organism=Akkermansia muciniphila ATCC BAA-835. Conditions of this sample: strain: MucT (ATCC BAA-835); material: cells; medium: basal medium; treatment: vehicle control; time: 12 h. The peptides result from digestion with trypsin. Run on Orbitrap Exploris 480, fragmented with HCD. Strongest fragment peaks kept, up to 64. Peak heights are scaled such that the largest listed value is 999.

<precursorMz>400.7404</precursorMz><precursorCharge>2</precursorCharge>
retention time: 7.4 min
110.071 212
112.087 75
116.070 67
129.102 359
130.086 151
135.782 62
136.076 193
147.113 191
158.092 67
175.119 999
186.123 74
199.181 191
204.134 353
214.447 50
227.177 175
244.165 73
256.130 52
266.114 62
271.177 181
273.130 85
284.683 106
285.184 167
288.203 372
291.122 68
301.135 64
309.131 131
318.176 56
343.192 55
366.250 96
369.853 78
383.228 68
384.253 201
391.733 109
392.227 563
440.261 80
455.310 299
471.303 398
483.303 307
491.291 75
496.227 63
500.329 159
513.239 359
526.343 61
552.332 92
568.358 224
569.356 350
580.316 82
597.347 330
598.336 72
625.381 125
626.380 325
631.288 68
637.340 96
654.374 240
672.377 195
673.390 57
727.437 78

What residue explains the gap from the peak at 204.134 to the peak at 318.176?
The peaks are 114.042 apart, matching asparagine (N) with residue mass 114.043.

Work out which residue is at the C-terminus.
K (lysine).

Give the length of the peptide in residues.
Residues: 7.

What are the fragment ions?
112.09 is imm. R-NH3, 129.10 is y1-H2O, 130.09 is y1-NH3, 147.11 is y1, 186.12 is y2-H2O, 204.13 is y2, 318.18 is y3, 391.73 is p-H2O++, 392.23 is p-NH3++, 455.31 is a4, 483.30 is b4, 580.32 is b5-NH3, 597.35 is b5, 637.34 is b6-NH3, 654.37 is b6

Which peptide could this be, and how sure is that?
RINVNGK - high
Looks chimeric with: GNHYTGPARPK, 3+, precursor 399.88. Ions: 244.17 is y2, 309.13 is b3, 471.30 is y4, 568.36 is y5, 625.38 is y6